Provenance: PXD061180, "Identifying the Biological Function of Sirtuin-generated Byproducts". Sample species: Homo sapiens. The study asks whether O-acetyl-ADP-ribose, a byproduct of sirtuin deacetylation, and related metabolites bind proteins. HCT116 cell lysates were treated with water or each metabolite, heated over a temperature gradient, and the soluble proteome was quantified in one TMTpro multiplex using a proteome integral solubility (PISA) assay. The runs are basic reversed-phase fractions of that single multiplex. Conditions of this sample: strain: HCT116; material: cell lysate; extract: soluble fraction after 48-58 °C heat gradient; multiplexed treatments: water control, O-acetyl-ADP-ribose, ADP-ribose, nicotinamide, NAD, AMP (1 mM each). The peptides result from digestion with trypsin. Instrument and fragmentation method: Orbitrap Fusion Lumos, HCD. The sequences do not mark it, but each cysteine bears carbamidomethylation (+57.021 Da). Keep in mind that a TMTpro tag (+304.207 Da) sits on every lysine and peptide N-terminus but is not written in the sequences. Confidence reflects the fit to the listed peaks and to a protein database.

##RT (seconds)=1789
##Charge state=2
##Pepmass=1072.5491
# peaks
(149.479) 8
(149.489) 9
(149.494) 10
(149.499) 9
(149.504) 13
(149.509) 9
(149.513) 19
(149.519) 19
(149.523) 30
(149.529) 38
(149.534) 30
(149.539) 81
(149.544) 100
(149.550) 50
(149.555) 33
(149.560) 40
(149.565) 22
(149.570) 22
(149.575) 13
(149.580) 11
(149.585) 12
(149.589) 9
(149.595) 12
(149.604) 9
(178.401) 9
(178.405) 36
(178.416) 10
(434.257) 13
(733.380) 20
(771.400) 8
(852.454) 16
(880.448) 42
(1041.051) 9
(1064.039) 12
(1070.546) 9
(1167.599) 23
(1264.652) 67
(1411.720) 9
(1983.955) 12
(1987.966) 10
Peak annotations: 771.40 (y(7)), 1070.55 (y(10)), 1167.60 (y(11)), 1264.65 (y(12)), 1411.72 (y(13)), 434.26 (b(1)), 733.38 (b(4)), 880.45 (b(5)), 852.45 (a(5)), 1064.04 (parent-NH3^2+)
Call: EQGNFPPPTTPEELGAR
Chance of being right: 90%
Modified residues: only the fixed ones | Elemental formula: C88[13C]7H147N23[15N]2O31 | Precursor error: -1.6 ppm | Share of listed intensity explained: 24% | Bonds covered: 6 of 16 | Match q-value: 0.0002 | Observed mass: 2143.084 Da | Specificity: one end was not made by the enzyme | Residues the ladder does not order: Q2-N4, P8-T10, P11-R17